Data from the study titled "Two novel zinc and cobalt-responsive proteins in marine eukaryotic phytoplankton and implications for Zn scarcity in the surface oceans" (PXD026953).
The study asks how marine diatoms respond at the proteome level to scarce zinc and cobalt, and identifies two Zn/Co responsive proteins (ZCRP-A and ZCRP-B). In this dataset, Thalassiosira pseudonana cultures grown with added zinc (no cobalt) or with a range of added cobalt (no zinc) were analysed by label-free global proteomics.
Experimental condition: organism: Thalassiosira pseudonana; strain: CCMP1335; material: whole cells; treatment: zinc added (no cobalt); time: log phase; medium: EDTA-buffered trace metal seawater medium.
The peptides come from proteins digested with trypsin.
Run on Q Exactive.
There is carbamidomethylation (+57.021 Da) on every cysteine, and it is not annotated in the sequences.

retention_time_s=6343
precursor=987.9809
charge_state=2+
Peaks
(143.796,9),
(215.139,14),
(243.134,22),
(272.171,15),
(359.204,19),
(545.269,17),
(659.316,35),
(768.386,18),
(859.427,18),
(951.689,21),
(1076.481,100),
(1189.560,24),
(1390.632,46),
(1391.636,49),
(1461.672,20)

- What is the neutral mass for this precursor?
  1973.947 Da; that is (m/z − 1.00728) times 2.

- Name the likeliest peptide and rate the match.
  EILGTANSIGCTVNGESPR [confident]

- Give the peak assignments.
  a2 at 215.139; b2 at 243.134; y2 at 272.171; y3 at 359.204; y5 at 545.269; y6 at 659.316; b8-H2O at 768.386; y8 at 859.427; y10 at 1076.481; y11 at 1189.560; y13 at 1390.632; y13 isotope at 1391.636; y14 at 1461.672

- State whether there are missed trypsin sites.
  No site was missed.